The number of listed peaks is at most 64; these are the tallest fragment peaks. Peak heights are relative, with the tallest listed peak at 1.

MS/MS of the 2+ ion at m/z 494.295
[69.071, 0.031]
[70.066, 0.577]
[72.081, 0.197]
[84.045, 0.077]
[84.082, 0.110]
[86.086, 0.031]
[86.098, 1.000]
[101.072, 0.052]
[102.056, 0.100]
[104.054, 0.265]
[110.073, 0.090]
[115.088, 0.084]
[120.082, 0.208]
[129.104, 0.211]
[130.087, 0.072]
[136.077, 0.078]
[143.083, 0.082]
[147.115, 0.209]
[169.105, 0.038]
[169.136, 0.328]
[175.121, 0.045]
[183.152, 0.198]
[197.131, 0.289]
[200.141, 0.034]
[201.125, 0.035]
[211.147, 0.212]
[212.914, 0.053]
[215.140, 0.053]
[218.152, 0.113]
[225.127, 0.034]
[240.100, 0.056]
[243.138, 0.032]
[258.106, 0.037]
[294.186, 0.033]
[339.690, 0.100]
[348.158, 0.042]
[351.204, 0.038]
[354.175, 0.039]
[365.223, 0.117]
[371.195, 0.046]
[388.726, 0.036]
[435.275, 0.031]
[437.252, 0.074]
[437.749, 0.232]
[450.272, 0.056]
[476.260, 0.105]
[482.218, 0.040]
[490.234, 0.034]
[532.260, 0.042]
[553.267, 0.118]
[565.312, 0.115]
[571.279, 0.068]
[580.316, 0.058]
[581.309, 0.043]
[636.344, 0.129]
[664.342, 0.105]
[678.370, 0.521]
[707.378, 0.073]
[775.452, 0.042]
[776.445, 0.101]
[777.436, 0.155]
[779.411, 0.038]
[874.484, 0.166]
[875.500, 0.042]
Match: IPVPMVGFK
P(correct): 0.99
Mods: none
Molecular formula: C48H78N10O10S
Intensity explained: 67%
Bonds covered: 8 of 8
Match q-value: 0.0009
Protein: Nucleoporin p54 (NUP54, Q7Z3B4)
Cleavage: one end was not made by the enzyme
Order not fixed by the main ion series: none
Interpreted peaks:
| m/z | ion |
|---|---|
| 86.098 | L/I immonium |
| 70.066 | P immonium |
| 678.370 | y6 |
| 169.136 | int(PV-CO) |
| 197.131 | int(PV) |
| 104.054 | M immonium |
| 437.749 | y8 2+ |
| 211.147 | b2 |
| 129.104 | y1-H2O |
| 147.115 | y1 |
| 120.082 | F immonium |
| 183.152 | a2 |
| 72.081 | V immonium |
| 874.484 | y8 |
| 777.436 | y7 |
| 84.082 | K-NH3 immonium |
| 339.690 | y6 2+ |
| 130.087 | y1-NH3 |
| 450.272 | y4 |
| 581.309 | y5 |
| 532.260 | int(PMVGF) |
| 351.204 | y3 |
| 294.186 | y2 |

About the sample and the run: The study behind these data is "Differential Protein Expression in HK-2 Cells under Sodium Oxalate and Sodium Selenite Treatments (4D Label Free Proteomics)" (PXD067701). The origin of the sample is Homo sapiens. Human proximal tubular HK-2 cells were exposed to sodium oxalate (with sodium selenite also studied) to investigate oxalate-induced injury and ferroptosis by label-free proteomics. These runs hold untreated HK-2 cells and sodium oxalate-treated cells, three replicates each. Recorded for this sample: strain: HK-2; material: cells; treatment: sodium oxalate. Proteins were cut into peptides with trypsin. Instrument: Q Exactive; fragmentation: HCD.